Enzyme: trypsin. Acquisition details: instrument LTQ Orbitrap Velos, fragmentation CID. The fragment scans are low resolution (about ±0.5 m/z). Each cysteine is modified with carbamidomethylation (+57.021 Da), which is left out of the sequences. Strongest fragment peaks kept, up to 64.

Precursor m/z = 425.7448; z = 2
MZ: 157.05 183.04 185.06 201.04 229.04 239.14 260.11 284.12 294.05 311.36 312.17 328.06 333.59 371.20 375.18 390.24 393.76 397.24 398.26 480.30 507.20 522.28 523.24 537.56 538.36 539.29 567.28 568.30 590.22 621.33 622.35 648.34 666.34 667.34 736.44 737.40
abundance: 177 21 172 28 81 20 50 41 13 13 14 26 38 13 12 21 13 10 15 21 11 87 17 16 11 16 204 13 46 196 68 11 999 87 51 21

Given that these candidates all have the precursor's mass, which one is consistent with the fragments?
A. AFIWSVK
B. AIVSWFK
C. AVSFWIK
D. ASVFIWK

Selected: B, AIVSWFK. Tally of matched b and y ions: 3 for A, 9 for B, 2 for C and 2 for D.

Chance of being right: 0.99
Peak assignments: 666.34 (y(5)), 567.28 (y(4)), 157.05 (a(2)), 185.06 (b(2)), 667.34 (y(5) iso1), 333.59 (y(5)^2), 480.30 (y(3)), 390.24 (y(6)^2), 568.30 (y(4) iso1), 371.20 (b(4))